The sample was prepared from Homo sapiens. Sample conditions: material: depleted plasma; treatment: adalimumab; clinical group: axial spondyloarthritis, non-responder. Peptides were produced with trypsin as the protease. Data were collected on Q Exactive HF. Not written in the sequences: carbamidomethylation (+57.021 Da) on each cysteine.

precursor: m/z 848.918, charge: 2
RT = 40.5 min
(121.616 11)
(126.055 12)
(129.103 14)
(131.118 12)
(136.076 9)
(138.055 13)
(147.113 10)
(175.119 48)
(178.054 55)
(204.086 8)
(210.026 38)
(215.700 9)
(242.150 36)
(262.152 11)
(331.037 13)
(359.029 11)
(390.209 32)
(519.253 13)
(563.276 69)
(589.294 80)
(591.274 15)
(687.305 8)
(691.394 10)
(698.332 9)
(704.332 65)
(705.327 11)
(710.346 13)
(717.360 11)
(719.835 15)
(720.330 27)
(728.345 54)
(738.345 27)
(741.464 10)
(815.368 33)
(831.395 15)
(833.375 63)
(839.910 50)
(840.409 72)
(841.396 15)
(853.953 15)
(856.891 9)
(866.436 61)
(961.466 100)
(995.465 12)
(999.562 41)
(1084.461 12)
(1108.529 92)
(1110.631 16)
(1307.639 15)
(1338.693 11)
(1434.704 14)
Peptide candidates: {"LQPLDFKENAEQSR and a sodium ion in place of a proton (+21.982 Da), position not fixed by the fragments": 0.90}
Species: Homo sapiens
What each peak is:
(121.616 11) (unassigned)
(126.055 12) (unassigned)
(129.103 14) (unassigned)
(131.118 12) (unassigned)
(136.076 9) (unassigned)
(138.055 13) (unassigned)
(147.113 10) (unassigned)
(175.119 48) (y(1))
(178.054 55) (unassigned)
(204.086 8) (unassigned)
(210.026 38) (unassigned)
(215.700 9) (unassigned)
(242.150 36) (b(2))
(262.152 11) (y(2))
(331.037 13) (unassigned)
(359.029 11) (unassigned)
(390.209 32) (y(3))
(519.253 13) (y(4))
(563.276 69) (unassigned)
(589.294 80) (b(5))
(591.274 15) (unassigned)
(687.305 8) (y(6)-NH3)
(691.394 10) (unassigned)
(698.332 9) (unassigned)
(704.332 65) (y(6))
(705.327 11) (unassigned)
(710.346 13) (unassigned)
(717.360 11) (unassigned)
(719.835 15) (y(12)-NH3^2)
(720.330 27) (unassigned)
(728.345 54) (y(12)^2)
(738.345 27) (unassigned)
(741.464 10) (unassigned)
(815.368 33) (y(7)-H2O)
(831.395 15) (unassigned)
(833.375 63) (y(7))
(839.910 50) (precursor-H2O^2)
(840.409 72) (precursor-NH3^2)
(841.396 15) (unassigned)
(853.953 15) (unassigned)
(856.891 9) (unassigned)
(866.436 61) (unassigned)
(961.466 100) (y(8))
(995.465 12) (unassigned)
(999.562 41) (unassigned)
(1084.461 12) (unassigned)
(1108.529 92) (y(9))
(1110.631 16) (unassigned)
(1307.639 15) (b(11))
(1338.693 11) (unassigned)
(1434.704 14) (unassigned)